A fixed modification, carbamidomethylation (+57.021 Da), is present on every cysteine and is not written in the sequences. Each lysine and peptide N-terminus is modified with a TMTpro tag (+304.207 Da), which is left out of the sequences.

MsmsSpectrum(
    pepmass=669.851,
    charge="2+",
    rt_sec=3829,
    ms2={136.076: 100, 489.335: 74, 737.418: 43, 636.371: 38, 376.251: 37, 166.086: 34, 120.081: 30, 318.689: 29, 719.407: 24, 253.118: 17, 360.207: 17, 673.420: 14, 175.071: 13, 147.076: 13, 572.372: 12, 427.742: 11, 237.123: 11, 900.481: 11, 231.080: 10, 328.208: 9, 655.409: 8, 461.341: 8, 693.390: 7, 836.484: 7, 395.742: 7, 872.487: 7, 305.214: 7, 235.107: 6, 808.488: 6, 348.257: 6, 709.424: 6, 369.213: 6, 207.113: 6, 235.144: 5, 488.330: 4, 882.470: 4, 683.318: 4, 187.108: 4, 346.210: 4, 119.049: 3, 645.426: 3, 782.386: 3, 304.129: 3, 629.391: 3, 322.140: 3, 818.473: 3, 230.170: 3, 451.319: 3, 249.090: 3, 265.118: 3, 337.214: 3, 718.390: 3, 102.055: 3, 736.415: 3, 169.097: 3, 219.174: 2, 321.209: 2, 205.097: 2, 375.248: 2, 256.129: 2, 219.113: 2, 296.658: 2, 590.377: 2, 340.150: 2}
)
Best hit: AIM[Oxidation]TYVSSF - 0.99
PTMs: oxidation on M3; Monoisotopic mass: 1337.6862 Da; Matched intensity: 76%; Bonds covered: 8 of 8; Observed mass: 1337.687 Da; Order not shown by the fragments: none
Assignments: F immonium (120.081), Y immonium (136.076), int SS-CO (147.076), y1 (166.086), int VS-H2O (169.097), int SS (175.071), int VS (187.108), int M[Oxidation]T-H2O (231.080), y2-H2O (235.107), int TY-CO (237.123), int M[Oxidation]T (249.090), y2 (253.118), int TY (265.118), whole tag (305.214), y3-H2O (322.140), y3 (340.150), a1 (348.257), b1 (376.251), a2 (461.341), b2 (489.335), b3-CH4SO (572.372), b3 (636.371), b4-CH4SO (673.420), a4 (709.424), b4-H2O (719.407), b4 (737.418), b5-CH4SO (836.484), a5 (872.487), b5-H2O (882.470), b5 (900.481)

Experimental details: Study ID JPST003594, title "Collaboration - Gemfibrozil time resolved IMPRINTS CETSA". The biological source of the sample is Homo sapiens. Sample details: strain: PC3; fraction: 17. The protease here was trypsin. Mass spectrometer: Q Exactive. Fragmentation method: HCD.